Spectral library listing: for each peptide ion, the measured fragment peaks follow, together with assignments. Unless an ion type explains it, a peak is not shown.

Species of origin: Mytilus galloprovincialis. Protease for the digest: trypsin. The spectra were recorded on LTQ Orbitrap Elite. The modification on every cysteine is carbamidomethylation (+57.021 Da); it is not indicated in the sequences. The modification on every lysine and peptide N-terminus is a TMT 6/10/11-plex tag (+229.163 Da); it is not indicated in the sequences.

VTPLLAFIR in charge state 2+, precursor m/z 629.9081
120.080/62 (F immonium)
175.118/41 (y1)
230.170/100 (whole tag)
301.242/30 (a1)
329.238/20 (b1)
332.197/8 (internal-LAF)
395.263/17 (internal-PLLA)
417.257/9 (y3-H2O)
430.285/20 (b2)
612.424/10 (a4)
640.422/47 (b4)
753.504/36 (b5)
824.539/37 (b6)
829.526/60 (y7)
930.576/38 (y8)
Confidence in the match: very strong, 99%